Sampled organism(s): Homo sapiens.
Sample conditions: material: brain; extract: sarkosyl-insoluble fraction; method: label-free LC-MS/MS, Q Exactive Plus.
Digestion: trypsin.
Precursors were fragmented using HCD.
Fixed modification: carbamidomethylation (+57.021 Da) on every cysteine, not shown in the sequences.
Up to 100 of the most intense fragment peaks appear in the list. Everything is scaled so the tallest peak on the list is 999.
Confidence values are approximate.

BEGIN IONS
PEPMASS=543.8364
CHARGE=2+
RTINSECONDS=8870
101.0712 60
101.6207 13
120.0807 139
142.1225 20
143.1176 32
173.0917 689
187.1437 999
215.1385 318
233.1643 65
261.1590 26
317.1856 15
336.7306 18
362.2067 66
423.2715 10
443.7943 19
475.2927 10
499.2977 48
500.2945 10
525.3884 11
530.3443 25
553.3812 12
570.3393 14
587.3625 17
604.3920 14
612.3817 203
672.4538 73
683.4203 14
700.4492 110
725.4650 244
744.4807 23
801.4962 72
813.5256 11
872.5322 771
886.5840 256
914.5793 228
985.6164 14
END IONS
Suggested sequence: TLFILRGLPG - near certain
Mass error: -1.3 ppm; Share of listed intensity explained: 90%; Protein's organism: Homo sapiens; Specificity: one end was not made by the enzyme
Fragment matches:
m/z 120.0807: imm F
m/z 173.0917: y2
m/z 187.1437: a2
m/z 215.1385: b2
m/z 233.1643: int(LF-CO)
m/z 261.1590: int(LF)
m/z 362.2067: b3
m/z 475.2927: b4
m/z 499.2977: y5
m/z 530.3443: int(FILR)
m/z 612.3817: y6
m/z 725.4650: y7
m/z 744.4807: b6
m/z 801.4962: b7
m/z 872.5322: y8
m/z 886.5840: a8
m/z 914.5793: b8
m/z 985.6164: y9